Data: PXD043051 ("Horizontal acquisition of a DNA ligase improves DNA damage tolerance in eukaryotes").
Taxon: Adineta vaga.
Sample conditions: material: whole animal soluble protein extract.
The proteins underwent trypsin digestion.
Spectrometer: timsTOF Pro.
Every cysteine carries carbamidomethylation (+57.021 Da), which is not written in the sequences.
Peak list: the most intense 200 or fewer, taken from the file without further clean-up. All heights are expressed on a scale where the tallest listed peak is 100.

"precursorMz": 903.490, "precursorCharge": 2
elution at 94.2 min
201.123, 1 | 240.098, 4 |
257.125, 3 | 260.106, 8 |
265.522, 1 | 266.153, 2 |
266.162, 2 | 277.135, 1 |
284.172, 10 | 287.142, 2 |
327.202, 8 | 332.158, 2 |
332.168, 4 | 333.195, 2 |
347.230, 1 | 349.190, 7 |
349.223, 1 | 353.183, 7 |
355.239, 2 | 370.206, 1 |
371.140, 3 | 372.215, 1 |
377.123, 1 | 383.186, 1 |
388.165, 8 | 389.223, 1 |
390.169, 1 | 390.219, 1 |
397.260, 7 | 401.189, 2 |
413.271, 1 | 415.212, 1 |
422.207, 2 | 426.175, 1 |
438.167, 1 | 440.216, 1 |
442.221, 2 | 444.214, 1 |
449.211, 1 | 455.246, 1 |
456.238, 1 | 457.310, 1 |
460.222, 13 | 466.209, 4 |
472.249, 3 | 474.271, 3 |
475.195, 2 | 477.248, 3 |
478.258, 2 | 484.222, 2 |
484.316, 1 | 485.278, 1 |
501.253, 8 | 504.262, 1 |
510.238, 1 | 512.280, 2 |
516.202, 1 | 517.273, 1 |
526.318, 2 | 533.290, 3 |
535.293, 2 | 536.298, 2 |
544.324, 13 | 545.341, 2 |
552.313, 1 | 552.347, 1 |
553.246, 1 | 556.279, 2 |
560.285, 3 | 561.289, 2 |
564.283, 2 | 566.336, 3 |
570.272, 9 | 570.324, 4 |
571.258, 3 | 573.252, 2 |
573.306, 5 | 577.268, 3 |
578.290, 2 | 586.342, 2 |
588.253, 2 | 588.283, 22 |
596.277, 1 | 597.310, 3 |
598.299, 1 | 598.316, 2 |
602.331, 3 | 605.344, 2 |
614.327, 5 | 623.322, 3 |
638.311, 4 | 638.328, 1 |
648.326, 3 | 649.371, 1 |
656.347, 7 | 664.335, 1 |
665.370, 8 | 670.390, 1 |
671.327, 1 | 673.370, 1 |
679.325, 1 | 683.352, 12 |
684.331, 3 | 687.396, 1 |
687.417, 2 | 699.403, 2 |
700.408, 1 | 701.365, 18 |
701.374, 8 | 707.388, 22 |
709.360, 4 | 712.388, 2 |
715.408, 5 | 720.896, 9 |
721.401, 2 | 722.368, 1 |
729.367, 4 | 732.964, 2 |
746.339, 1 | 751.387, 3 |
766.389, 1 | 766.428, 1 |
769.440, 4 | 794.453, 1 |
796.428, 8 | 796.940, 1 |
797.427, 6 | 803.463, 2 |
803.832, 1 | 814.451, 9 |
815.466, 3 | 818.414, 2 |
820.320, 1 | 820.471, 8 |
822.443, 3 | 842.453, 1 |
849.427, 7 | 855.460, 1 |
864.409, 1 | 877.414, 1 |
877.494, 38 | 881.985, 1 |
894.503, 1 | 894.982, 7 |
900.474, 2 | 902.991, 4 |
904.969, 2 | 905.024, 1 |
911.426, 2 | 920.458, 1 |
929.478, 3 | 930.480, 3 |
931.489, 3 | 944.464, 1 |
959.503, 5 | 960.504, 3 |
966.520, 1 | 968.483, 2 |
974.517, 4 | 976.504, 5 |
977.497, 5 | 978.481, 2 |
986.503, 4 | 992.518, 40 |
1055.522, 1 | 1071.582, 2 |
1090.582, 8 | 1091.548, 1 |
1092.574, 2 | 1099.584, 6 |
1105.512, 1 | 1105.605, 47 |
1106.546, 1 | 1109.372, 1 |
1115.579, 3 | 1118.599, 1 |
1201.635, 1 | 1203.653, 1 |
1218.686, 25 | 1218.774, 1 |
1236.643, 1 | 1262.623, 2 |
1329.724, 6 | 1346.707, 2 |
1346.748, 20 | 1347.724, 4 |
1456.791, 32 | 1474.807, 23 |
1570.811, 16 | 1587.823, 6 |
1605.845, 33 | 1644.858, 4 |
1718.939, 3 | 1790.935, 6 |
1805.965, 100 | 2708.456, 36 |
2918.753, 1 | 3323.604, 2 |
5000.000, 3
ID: SIMQQLLDGLYFIHK
Assignment confidence: near certain
Modified residues: none
Calculated mass: 1804.9546 Da
Explained intensity: 60%
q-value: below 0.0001
Measured neutral mass: 1804.965 Da
Order not shown by the fragments: H14-K15
Peak assignments: 1805.965 = p | 1105.605 = y9 | 992.518 = y8 | 877.494 = y7 | 1605.845 = y13 | 1456.791 = y12-H2O | 1218.686 = y10 | 1474.807 = y12 | 588.283 = b5 | 707.388 = y5 | 1346.748 = y11 | 701.365 = b6 | 460.222 = b4 | 544.324 = y4 | 683.352 = b6-H2O | 284.172 = y2 | 570.272 = b5-H2O | 814.451 = b7 | 665.370 = y11-NH3(2+) | 260.106 = int. MQ | 501.253 = int. IMQQ | 820.471 = y6 | 388.165 = int. MQQ | 894.982 = p-NH3(2+) | 397.260 = y3 | 1099.584 = b10 | 1587.823 = y13-H2O | 1329.724 = y11-NH3 | 974.517 = y8-H2O | 332.168 = b3 | 986.503 = b9 | 1718.939 = y14 | 257.125 = int. QQ | 560.285 = a5 | 571.258 = b5-NH3 | 929.478 = b8 | 930.480 = b8 isotope | 684.331 = b6-NH3 | 931.489 = b8 2nd isotope | 561.289 = a5 isotope | 1071.582 = a10 | 968.483 = b9-H2O | 526.318 = y4-H2O | 266.162 = y2-H2O | 673.370 = a6 | 201.123 = b2 | 370.206 = int. QQL